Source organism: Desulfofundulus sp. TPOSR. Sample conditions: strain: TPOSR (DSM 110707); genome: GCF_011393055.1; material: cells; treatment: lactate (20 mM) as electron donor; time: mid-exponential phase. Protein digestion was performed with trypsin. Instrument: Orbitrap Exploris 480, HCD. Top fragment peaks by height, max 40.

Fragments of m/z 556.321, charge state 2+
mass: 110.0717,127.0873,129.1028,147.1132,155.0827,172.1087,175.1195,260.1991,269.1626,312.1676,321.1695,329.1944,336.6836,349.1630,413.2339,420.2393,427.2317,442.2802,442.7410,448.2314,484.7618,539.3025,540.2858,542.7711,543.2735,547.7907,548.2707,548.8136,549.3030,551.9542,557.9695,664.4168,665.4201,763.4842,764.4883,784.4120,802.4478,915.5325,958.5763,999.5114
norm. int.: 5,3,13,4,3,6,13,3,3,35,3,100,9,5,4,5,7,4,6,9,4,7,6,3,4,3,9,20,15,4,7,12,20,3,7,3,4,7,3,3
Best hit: GPGHVPLGHLK - 90%
Elemental formula: C51H82N16O12; Calculated monoisotopic mass: 1110.6298 Da; Cleavages seen: 5 of 10; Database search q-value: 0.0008; Protein: Phosphomethylpyrimidine synthase (SAMN02745219_03344, A0A1M6M6L5); Position in protein: 267-277; Precursor neutral mass: 1110.627 Da
Peaks accounted for:
| m/z | ion |
|---|---|
| 129.1028 | y(1)-H2O |
| 664.4168 | y(6) |
| 448.2314 | b(5) |
| 110.0717 | H immonium |
| 349.1630 | b(4) |
| 420.2393 | a(5) |
| 147.1132 | y(1) |
| 155.0827 | b(2) |
| 321.1695 | a(4) |
| 127.0873 | a(2) |
| 260.1991 | y(2) |
| 763.4842 | y(7) |